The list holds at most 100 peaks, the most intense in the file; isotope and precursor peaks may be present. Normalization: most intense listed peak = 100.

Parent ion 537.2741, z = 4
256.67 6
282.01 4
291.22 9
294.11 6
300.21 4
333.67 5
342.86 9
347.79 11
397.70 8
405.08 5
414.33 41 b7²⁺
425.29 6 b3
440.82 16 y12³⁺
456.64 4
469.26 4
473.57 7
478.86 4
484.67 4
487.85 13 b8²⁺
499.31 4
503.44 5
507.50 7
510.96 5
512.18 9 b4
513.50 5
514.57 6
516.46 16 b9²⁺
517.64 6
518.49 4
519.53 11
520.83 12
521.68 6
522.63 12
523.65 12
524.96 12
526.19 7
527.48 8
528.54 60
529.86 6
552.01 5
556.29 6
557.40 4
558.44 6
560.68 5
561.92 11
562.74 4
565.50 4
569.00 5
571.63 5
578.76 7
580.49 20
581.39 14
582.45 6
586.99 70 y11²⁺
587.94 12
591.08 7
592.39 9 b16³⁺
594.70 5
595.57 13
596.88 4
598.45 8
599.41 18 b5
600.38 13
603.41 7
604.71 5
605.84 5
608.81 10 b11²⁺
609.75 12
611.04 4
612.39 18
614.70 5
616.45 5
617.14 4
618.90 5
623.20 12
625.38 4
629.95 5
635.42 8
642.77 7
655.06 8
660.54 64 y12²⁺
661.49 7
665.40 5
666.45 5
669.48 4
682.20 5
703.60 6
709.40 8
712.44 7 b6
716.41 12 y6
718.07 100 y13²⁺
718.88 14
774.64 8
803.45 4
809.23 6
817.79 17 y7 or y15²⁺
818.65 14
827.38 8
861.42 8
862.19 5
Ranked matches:
1. RHMSSLDFGANLTTNKPEK (99%)
Modified residues: none | Precursor error: +1.7 ppm | Protein: Large ribosomal subunit protein uL2 (rplB, Q4AAE3) | Measured neutral mass: 2145.067 Da

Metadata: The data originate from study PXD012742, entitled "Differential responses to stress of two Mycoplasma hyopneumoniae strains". Organisms in this study: Mesomycoplasma hyopneumoniae J and Mesomycoplasma hyopneumoniae 7448. The study compares proteome responses to heat and oxidative stress between a pathogenic (7448) and a non-pathogenic (J) strain of Mycoplasma hyopneumoniae. Cultures of each strain were grown under control or stress conditions, with biological replicates each analysed twice by LC-MS/MS. Sample conditions: strain: 7448; treatment: control (no stress). The proteins had been digested by trypsin. Fragmentation: CID; instrument: LTQ Orbitrap Elite. Fragment tolerance: 0.5 m/z.